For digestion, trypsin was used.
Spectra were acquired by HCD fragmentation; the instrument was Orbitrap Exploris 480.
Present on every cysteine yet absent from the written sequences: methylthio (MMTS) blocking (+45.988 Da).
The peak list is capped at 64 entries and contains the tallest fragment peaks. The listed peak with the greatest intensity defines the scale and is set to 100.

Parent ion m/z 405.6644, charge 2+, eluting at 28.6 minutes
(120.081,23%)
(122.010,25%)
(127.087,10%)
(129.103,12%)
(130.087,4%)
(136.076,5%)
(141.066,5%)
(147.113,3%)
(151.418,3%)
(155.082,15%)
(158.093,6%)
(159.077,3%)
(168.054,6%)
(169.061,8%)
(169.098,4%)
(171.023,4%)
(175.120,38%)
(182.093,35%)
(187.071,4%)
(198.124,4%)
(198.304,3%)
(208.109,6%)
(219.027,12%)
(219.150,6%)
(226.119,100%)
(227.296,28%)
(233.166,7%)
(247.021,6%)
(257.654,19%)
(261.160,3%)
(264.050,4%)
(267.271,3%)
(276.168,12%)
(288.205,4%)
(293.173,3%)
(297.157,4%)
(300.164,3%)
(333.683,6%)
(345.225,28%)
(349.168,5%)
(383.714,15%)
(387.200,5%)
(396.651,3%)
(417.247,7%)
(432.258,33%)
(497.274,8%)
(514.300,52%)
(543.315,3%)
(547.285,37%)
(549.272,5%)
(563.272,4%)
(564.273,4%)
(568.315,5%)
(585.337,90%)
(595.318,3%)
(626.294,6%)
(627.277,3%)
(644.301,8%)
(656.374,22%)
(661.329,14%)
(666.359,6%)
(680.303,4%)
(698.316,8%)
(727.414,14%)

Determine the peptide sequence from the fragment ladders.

Neutral precursor mass: 809.314 Da, from m/z 405.6644 at charge 2+.

y series, C-terminal residue first, counted from water plus a proton (19.018):
y1 175.120: +156.102 = R
y2 288.205: +113.085 = L/I
y3 345.225: +57.020 = G
y4 432.258: +87.033 = S
y5 547.285: +115.027 = D
y6 661.329: +114.044 = N
From the last y ion to the whole peptide (MH+): 148.99 = C(+45.99)

The peptide CNDSGIR is the match, with a theoretical mass of 809.316 Da. Note that the steps do not separate L from I.

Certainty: high
Marked peaks: 122.010 a(1), 158.093 y(1)-NH3, 175.120 y(1), 247.021 b(2)-NH3, 264.050 b(2), 288.205 y(2), 345.225 y(3), 432.258 y(4), 547.285 y(5), 644.301 y(6)-NH3, 661.329 y(6)